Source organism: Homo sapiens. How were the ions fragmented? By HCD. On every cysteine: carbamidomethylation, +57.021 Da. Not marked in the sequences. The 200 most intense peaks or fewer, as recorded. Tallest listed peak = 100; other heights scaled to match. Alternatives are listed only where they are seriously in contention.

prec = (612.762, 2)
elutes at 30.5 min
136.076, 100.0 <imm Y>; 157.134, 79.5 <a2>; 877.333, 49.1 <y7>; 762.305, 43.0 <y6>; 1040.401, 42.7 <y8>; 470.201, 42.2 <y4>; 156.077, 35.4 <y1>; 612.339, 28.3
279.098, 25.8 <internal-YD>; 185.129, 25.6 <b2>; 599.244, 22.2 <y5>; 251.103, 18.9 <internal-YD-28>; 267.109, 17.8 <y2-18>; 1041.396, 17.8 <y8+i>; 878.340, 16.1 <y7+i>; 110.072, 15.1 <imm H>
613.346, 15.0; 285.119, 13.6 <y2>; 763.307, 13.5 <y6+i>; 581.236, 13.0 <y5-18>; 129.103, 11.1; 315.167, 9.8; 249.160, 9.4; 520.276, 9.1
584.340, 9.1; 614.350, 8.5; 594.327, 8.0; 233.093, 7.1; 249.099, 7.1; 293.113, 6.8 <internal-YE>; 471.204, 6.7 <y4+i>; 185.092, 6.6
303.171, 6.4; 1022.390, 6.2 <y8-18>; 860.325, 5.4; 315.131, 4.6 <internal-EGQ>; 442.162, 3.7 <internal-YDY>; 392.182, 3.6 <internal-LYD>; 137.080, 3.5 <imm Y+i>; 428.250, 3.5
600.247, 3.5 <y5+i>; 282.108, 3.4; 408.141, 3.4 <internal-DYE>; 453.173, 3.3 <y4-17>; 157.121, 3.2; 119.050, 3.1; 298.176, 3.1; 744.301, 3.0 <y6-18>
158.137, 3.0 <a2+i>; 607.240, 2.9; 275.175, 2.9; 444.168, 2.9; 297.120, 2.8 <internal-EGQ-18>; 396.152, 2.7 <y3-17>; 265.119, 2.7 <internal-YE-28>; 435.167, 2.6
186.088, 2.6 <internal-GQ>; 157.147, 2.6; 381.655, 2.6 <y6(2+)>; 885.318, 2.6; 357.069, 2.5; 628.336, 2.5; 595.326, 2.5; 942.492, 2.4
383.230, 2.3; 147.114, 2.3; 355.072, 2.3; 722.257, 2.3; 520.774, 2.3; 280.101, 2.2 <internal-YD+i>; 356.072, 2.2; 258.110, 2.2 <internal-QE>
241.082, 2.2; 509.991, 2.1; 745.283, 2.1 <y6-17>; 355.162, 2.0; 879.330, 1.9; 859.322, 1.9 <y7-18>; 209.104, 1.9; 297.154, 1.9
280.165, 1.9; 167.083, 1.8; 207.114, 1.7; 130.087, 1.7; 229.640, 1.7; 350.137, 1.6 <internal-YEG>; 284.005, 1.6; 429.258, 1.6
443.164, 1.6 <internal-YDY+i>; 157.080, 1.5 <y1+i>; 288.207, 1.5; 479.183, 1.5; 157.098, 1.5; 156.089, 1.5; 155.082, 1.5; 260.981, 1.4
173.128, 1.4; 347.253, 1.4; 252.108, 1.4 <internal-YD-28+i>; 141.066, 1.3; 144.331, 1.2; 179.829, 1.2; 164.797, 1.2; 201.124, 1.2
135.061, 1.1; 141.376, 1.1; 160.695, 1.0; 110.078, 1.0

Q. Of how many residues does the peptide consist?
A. The peptide is 10 residues long.

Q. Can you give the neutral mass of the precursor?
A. That works out to 1223.509 Da: (m/z − 1.00728) × 2.

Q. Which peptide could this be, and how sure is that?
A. {"ALYDYEGQEH": 0.99}

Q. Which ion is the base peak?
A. Peak at m/z 136.076, assigned imm Y: the immonium ion of tyrosine.

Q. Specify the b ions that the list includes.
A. b2.